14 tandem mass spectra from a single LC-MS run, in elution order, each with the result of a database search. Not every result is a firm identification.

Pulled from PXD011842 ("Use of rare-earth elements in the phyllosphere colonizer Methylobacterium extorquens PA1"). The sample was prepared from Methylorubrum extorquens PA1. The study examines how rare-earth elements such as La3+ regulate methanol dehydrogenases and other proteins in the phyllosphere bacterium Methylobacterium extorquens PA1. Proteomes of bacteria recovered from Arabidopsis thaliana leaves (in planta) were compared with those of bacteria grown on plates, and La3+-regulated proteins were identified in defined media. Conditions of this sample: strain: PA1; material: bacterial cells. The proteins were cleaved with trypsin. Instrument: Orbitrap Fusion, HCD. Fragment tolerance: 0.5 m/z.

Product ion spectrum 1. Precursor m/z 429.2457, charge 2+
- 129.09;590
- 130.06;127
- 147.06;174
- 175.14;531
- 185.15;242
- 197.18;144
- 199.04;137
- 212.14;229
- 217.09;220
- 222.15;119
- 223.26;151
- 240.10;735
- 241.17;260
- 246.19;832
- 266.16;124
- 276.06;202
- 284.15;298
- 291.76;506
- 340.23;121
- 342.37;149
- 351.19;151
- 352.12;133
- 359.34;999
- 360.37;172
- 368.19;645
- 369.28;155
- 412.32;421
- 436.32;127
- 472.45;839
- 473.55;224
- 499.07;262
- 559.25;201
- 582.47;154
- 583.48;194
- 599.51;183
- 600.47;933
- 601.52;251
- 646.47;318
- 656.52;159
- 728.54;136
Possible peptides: {"EQQILAR": "high, 98%"}
Bond coverage: 6 of 6
Identified fragments:
- 129.09;590 (?)
- 130.06;127 (?)
- 147.06;174 (?)
- 175.14;531 (y1)
- 185.15;242 (?)
- 197.18;144 (?)
- 199.04;137 (?)
- 212.14;229 (?)
- 217.09;220 (?)
- 222.15;119 (?)
- 223.26;151 (?)
- 240.10;735 (b2-H2O)
- 241.17;260 (?)
- 246.19;832 (y2)
- 266.16;124 (?)
- 276.06;202 (?)
- 284.15;298 (?)
- 291.76;506 (?)
- 340.23;121 (?)
- 342.37;149 (?)
- 351.19;151 (?)
- 352.12;133 (?)
- 359.34;999 (y3)
- 360.37;172 (y3 iso1)
- 368.19;645 (b3-H2O)
- 369.28;155 (?)
- 412.32;421 (?)
- 436.32;127 (?)
- 472.45;839 (y4)
- 473.55;224 (y4 iso1)
- 499.07;262 (?)
- 559.25;201 (?)
- 582.47;154 (?)
- 583.48;194 (?)
- 599.51;183 (?)
- 600.47;933 (y5)
- 601.52;251 (y5 iso1)
- 646.47;318 (?)
- 656.52;159 (?)
- 728.54;136 (y6)

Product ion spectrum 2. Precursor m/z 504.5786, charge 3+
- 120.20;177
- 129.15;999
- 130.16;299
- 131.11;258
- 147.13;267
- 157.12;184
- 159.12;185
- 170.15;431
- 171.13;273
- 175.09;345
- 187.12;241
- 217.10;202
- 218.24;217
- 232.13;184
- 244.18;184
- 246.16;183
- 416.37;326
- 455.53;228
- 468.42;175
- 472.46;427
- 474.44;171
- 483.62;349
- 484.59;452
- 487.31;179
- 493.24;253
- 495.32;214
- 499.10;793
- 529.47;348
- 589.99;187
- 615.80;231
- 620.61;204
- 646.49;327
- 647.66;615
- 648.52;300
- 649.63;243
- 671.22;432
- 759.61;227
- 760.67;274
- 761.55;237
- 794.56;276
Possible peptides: no confident match

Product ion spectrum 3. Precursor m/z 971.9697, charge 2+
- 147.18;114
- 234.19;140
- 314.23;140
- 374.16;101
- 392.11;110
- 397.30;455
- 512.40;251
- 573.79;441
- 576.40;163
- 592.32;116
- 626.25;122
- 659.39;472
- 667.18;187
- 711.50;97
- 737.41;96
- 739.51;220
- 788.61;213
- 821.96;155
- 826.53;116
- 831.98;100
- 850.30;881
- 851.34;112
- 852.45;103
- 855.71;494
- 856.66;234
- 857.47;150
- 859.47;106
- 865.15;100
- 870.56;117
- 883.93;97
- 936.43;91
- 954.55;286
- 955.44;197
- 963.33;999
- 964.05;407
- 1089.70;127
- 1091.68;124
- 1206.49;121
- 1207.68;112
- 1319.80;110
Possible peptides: none found

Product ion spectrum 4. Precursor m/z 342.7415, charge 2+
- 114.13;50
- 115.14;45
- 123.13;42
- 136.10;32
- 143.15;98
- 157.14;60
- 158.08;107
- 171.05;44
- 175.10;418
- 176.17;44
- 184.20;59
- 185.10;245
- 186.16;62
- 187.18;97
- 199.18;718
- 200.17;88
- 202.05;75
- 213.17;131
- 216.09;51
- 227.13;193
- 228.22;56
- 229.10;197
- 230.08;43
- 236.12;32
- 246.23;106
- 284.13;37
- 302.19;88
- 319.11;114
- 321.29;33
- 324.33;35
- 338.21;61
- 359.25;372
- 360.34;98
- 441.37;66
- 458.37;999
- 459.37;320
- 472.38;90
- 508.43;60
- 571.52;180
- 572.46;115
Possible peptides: none found

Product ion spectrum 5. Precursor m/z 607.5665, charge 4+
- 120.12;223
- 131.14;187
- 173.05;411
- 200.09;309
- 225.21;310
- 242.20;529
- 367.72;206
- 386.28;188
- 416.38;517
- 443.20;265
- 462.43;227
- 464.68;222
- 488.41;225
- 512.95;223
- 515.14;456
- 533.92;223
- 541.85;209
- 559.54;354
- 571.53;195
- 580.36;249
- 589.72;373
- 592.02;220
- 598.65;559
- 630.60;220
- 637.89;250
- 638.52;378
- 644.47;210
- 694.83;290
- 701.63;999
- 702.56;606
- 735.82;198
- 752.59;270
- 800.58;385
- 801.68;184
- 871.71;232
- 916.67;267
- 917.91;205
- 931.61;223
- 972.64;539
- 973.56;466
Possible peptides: no peptide assigned

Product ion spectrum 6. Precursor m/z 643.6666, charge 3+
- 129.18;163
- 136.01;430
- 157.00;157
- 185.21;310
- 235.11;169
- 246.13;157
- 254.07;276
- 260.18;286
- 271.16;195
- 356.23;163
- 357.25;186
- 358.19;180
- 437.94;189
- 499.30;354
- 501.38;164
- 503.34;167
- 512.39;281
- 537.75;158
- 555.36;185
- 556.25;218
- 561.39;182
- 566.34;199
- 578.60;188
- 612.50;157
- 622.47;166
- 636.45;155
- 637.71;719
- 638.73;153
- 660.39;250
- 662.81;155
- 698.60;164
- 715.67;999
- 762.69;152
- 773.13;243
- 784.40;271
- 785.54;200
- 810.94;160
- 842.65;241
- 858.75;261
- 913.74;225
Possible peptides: unidentified

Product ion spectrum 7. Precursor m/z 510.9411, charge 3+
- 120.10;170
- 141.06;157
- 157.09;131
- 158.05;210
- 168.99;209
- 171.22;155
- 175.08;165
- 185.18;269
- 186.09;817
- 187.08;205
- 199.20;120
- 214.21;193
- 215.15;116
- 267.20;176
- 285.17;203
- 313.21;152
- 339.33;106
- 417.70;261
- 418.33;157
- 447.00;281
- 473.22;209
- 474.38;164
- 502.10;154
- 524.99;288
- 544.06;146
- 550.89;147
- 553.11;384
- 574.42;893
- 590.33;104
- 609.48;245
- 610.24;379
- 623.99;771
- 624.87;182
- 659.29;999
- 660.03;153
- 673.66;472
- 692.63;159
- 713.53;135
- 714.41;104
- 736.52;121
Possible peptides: unidentified

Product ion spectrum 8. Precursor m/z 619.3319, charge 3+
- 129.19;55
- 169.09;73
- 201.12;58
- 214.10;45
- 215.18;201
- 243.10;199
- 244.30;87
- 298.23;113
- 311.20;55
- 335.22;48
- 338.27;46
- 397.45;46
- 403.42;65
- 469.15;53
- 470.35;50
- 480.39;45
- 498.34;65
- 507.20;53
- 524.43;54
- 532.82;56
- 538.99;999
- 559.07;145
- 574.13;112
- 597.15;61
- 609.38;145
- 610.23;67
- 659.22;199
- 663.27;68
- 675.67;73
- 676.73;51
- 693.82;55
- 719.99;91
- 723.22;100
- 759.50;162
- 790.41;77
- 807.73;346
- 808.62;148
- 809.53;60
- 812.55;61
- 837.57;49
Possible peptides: {"LEPAEVTPTKDPAAAFAK": "high, 99%"}
Bond coverage: 9 of 17
Identified fragments:
- 129.19;55 (y1-H2O)
- 169.09;73 (?)
- 201.12;58 (y2-NH3)
- 214.10;45 (?)
- 215.18;201 (a2)
- 243.10;199 (b2)
- 244.30;87 (?)
- 298.23;113 (?)
- 311.20;55 (?)
- 335.22;48 (?)
- 338.27;46 (y7++)
- 397.45;46 (?)
- 403.42;65 (?)
- 469.15;53 (?)
- 470.35;50 (?)
- 480.39;45 (?)
- 498.34;65 (?)
- 507.20;53 (y5)
- 524.43;54 (?)
- 532.82;56 (?)
- 538.99;999 (y16+++)
- 559.07;145 (y11++)
- 574.13;112 (?)
- 597.15;61 (?)
- 609.38;145 (y12++)
- 610.23;67 (?)
- 659.22;199 (y13++)
- 663.27;68 (?)
- 675.67;73 (?)
- 676.73;51 (?)
- 693.82;55 (?)
- 719.99;91 (?)
- 723.22;100 (y14++)
- 759.50;162 (?)
- 790.41;77 (y8)
- 807.73;346 (y16++)
- 808.62;148 (?)
- 809.53;60 (?)
- 812.55;61 (?)
- 837.57;49 (b8)

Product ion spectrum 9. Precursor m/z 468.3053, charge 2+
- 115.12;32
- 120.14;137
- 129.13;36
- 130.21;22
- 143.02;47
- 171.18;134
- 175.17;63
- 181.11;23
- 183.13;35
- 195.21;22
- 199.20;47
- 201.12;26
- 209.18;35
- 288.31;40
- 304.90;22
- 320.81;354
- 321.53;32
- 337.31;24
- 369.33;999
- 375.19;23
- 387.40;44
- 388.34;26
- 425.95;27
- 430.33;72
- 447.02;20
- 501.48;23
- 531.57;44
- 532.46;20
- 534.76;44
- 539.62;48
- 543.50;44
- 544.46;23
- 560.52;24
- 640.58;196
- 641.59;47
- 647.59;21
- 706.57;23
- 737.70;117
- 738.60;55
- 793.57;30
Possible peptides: {"VVPPIAAIR": "fairly high, 95%"}
Bond coverage: 6 of 8
Identified fragments:
- 115.12;32 (?)
- 120.14;137 (?)
- 129.13;36 (?)
- 130.21;22 (?)
- 143.02;47 (?)
- 171.18;134 (a2)
- 175.17;63 (y1)
- 181.11;23 (?)
- 183.13;35 (?)
- 195.21;22 (?)
- 199.20;47 (b2)
- 201.12;26 (?)
- 209.18;35 (?)
- 288.31;40 (y2)
- 304.90;22 (?)
- 320.81;354 (y6++)
- 321.53;32 (?)
- 337.31;24 (?)
- 369.33;999 (y7++)
- 375.19;23 (?)
- 387.40;44 (?)
- 388.34;26 (?)
- 425.95;27 (?)
- 430.33;72 (y4)
- 447.02;20 (?)
- 501.48;23 (?)
- 531.57;44 (?)
- 532.46;20 (?)
- 534.76;44 (?)
- 539.62;48 (?)
- 543.50;44 (y5)
- 544.46;23 (?)
- 560.52;24 (?)
- 640.58;196 (y6)
- 641.59;47 (y6 iso1)
- 647.59;21 (?)
- 706.57;23 (?)
- 737.70;117 (y7)
- 738.60;55 (y7 iso1)
- 793.57;30 (?)

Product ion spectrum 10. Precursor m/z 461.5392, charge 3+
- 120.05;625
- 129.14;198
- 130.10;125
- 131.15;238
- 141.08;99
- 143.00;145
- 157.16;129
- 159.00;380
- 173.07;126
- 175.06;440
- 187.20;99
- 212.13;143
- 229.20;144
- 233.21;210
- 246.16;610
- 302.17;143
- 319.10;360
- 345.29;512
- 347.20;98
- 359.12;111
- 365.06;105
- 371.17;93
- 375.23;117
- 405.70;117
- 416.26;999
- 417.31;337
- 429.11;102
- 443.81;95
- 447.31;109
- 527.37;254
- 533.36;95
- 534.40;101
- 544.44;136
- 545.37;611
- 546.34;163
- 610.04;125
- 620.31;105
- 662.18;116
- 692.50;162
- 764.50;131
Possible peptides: not identified

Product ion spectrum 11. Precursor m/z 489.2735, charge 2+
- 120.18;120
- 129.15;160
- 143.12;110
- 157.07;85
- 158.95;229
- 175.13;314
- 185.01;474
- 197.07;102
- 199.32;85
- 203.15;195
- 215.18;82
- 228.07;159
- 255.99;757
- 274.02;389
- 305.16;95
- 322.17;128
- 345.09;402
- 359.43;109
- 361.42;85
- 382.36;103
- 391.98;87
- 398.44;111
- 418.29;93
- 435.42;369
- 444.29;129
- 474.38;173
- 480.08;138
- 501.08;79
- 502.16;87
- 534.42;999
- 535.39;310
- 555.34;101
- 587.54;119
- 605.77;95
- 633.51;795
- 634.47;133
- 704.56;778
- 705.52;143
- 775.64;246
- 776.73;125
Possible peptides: {"GTLGRGIM(ox)R picked at isotope +1": "medium, 75%"}
Identified fragments:
- 120.18;120 (?)
- 129.15;160 (?)
- 143.12;110 (?)
- 157.07;85 (y1-H2O)
- 158.95;229 (b2)
- 175.13;314 (y1)
- 185.01;474 (?)
- 197.07;102 (?)
- 199.32;85 (?)
- 203.15;195 (?)
- 215.18;82 (?)
- 228.07;159 (?)
- 255.99;757 (?)
- 274.02;389 (?)
- 305.16;95 (y2-NH3)
- 322.17;128 (y2)
- 345.09;402 (?)
- 359.43;109 (?)
- 361.42;85 (?)
- 382.36;103 (?)
- 391.98;87 (?)
- 398.44;111 (?)
- 418.29;93 (y3-NH3)
- 435.42;369 (y3)
- 444.29;129 (?)
- 474.38;173 (?)
- 480.08;138 (precursor-H2O++)
- 501.08;79 (?)
- 502.16;87 (?)
- 534.42;999 (?)
- 535.39;310 (?)
- 555.34;101 (?)
- 587.54;119 (?)
- 605.77;95 (?)
- 633.51;795 (?)
- 634.47;133 (?)
- 704.56;778 (?)
- 705.52;143 (?)
- 775.64;246 (?)
- 776.73;125 (?)

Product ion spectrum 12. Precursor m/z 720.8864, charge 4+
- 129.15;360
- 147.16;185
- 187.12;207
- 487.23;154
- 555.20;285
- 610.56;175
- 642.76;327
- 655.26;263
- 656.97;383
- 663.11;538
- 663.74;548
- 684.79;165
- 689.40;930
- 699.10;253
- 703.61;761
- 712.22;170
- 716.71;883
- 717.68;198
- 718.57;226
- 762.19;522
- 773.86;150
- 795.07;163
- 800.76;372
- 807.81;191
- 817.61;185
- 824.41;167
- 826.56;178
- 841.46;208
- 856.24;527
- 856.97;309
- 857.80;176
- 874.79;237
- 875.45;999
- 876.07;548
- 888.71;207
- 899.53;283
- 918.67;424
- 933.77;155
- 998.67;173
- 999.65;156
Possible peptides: unknown

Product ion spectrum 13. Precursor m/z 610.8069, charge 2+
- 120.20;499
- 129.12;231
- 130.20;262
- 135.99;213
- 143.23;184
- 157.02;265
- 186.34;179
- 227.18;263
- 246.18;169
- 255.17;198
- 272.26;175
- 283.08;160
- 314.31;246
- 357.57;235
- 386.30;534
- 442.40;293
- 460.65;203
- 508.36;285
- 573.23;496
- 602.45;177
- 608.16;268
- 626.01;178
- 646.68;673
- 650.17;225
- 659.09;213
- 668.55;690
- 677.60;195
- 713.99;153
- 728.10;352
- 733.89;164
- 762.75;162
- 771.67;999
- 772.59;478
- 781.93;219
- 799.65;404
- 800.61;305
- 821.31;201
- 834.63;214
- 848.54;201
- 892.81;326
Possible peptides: none found

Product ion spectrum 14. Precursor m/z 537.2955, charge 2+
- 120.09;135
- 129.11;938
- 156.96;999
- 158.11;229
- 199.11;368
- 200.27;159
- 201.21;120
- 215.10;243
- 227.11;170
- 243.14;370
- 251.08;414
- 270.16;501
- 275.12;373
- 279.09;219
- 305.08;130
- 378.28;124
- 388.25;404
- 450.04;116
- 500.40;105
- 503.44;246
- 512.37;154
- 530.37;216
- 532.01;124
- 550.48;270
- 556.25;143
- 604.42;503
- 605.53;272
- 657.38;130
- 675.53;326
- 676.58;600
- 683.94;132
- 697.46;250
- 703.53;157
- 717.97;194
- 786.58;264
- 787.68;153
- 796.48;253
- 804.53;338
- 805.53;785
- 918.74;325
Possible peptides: {"RLERESQR": "low, 55%", "RLSWNEIR": "very low, 10%"}
More than one peptide fits the precursor and some of the fragments.
Identified fragments, taking the likeliest candidate:
- 120.09;135 (?)
- 129.11;938 (a1)
- 156.96;999 (?)
- 158.11;229 (?)
- 199.11;368 (?)
- 200.27;159 (?)
- 201.21;120 (?)
- 215.10;243 (?)
- 227.11;170 (?)
- 243.14;370 (?)
- 251.08;414 (?)
- 270.16;501 (b2)
- 275.12;373 (?)
- 279.09;219 (?)
- 305.08;130 (?)
- 378.28;124 (?)
- 388.25;404 (?)
- 450.04;116 (?)
- 500.40;105 (?)
- 503.44;246 (?)
- 512.37;154 (?)
- 530.37;216 (?)
- 532.01;124 (?)
- 550.48;270 (?)
- 556.25;143 (?)
- 604.42;503 (?)
- 605.53;272 (?)
- 657.38;130 (y5-H2O)
- 675.53;326 (y5)
- 676.58;600 (?)
- 683.94;132 (?)
- 697.46;250 (?)
- 703.53;157 (?)
- 717.97;194 (?)
- 786.58;264 (y6-H2O)
- 787.68;153 (y6-H2O iso1)
- 796.48;253 (?)
- 804.53;338 (y6)
- 805.53;785 (?)
- 918.74;325 (?)